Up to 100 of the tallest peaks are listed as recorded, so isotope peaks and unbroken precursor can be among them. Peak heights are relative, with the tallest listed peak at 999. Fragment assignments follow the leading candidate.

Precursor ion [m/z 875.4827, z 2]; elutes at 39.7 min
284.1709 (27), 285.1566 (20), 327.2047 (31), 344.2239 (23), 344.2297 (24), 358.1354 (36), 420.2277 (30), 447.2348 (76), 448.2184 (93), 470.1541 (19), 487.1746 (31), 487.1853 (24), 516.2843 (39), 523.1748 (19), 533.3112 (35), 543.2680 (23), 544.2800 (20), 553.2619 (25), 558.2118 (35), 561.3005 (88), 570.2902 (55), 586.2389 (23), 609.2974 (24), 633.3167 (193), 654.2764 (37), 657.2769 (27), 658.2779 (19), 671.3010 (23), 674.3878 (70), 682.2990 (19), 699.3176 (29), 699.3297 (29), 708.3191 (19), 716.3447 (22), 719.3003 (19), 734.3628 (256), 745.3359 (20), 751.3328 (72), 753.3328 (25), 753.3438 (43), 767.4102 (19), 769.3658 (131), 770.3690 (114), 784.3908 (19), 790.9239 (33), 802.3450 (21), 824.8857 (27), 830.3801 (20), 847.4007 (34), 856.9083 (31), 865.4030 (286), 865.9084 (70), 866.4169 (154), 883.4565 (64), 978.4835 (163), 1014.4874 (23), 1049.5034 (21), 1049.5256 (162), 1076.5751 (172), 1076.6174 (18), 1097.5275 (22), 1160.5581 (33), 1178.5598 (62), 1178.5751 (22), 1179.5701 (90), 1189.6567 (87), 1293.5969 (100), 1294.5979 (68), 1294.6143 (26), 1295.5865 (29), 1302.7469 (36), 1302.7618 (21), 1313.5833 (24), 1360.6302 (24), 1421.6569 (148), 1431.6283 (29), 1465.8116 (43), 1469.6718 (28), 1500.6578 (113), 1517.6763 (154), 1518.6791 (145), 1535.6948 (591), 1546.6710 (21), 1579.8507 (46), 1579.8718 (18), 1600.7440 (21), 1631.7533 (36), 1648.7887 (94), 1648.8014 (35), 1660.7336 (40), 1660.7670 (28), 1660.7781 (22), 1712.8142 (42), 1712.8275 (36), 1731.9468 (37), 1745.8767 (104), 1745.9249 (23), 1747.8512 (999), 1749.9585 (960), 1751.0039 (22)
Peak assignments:
285.1566  b3
420.2277  y3-18
448.2184  b4
533.3112  a5
544.2800  b5-17
561.3005  b5
609.2974  y5
674.3878  b6
1076.5751  y9
1189.6567  y10
1302.7469  y11
1465.8116  y12
1579.8507  y13
1749.9585  p
Potential peptides: {"GLNYILPIKENGQYK": "fairly confident"}
Calculated monoisotopic mass: 1748.9461 Da | Error: +2.7 ppm | Share of listed intensity explained: 22% | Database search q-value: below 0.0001 | Organism: Chryseobacterium nematophagum | Residues whose order the peaks leave open: G1-L2, P7-E10, N11-K15
Probably co-isolated: VINQDEALMTWYHK [z=2] - y2 284.1709, b3 327.2047, y3 447.2348, b5 570.2902, y4 633.3167, b6 699.3297, y5 734.3628, b7 770.3690, y6 865.4030, b8 883.4565, y7 978.4835, b9 1014.4874, y8 1049.5256, y9 1178.5751, y10 1293.5969, y11 1421.6569, y12 1535.6948, y13 1648.7887

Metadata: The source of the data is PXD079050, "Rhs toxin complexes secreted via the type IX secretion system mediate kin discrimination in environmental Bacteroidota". The sample was prepared from Chryseobacterium nematophagum. Recorded for this sample: material: culture supernatant (secreted proteins); time: overnight culture; extract: TCA precipitation. The digest was prepared with trypsin. MS/MS acquired on timsTOF HT.